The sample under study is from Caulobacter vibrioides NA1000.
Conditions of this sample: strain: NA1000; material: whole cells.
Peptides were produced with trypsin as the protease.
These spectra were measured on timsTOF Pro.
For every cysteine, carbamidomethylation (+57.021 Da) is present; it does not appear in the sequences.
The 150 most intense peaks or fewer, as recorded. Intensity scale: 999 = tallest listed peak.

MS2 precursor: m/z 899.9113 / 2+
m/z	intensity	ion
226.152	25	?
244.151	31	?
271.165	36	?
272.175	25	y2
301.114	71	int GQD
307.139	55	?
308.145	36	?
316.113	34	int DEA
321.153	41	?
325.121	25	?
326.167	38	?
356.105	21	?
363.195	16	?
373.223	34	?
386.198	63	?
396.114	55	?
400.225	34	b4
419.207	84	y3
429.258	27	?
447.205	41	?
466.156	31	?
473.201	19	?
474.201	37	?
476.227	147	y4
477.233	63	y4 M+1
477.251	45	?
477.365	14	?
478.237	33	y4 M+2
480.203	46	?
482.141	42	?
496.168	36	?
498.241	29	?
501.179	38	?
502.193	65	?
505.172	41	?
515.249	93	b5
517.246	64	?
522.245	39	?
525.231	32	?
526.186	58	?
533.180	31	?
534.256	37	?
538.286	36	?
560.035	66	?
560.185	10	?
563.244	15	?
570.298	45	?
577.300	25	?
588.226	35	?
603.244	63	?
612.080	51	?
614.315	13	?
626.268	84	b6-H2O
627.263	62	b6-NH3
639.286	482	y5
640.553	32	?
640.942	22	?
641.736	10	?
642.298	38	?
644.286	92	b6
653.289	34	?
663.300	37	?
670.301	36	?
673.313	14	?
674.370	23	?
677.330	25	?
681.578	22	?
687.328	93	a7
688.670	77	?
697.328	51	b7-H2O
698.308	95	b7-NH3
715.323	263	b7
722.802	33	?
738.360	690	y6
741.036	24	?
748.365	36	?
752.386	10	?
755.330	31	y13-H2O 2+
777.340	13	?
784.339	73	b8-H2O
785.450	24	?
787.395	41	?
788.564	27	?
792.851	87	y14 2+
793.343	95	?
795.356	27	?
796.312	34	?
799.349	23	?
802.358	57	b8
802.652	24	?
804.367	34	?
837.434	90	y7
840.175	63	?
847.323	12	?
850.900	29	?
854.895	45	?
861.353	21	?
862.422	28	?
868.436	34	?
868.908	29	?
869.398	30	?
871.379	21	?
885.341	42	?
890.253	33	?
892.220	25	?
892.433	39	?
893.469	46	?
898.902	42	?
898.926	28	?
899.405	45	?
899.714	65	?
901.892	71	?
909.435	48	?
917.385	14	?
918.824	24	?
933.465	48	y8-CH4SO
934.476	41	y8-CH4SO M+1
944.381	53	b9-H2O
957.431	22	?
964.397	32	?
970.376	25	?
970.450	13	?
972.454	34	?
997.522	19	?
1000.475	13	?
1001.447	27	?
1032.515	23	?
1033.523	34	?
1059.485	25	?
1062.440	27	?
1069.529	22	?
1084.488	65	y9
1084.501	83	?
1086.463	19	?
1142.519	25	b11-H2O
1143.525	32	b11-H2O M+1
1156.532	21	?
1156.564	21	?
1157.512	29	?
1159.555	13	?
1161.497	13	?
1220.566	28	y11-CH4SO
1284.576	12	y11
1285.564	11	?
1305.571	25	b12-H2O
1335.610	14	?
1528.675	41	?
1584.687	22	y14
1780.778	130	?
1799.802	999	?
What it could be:
1. TLGQDEASCVVYGM(+15.99)PR	secure
Chemical formula: C74H119N21O27S2
Monoisotopic mass: 1797.8026 Da
Precursor error: +3.0 ppm
Explained intensity: 39%
Cleavages seen: 12 of 15
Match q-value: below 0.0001
Species: Caulobacter vibrioides
Likely interfering peptide: YGDADVM(+15.99)VAGGAEAAVCK [z=2] - y4 477.251, y6 677.330, y7 748.365, y11 1032.515